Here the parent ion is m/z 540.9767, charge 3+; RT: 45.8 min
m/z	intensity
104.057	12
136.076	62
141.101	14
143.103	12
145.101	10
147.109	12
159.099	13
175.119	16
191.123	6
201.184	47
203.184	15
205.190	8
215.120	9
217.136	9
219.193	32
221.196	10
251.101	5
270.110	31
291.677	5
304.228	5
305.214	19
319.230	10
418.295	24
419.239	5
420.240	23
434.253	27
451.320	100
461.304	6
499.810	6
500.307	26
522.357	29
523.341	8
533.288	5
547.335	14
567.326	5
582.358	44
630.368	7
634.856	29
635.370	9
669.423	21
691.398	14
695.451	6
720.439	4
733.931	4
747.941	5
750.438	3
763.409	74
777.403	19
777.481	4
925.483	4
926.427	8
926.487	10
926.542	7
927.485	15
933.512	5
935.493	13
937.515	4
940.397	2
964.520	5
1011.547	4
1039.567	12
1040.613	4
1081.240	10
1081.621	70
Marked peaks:
451.320  y1 +K[iTRAQ8plex]
582.358  y2 +M
695.451  y3 +L
434.253  b1 +[iTRAQ8plex]-E
547.335  b2 +L
763.409  b4 +TD
926.487  b5 +Y
1039.567  b6 +L
630.368  b3-18
136.076  imm(Y)
305.214  tag ion
Rank 1: [iTRAQ8plex]-ELTDYLMK[iTRAQ8plex]
Match probability: 0.99
Molecular formula: C59[13C]14H121N15[15N]2O21S
Explained intensity: 35%
Measured neutral mass: 1619.908 Da
Order not fixed by the main ion series: T3-D4

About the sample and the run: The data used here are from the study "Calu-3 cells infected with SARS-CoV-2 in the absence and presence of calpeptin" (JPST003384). Sample species: Homo sapiens. The sample: strain: Calu-3; material: cells. Proteins were proteolysed with trypsin. For these measurements the instrument was TripleTOF 5600.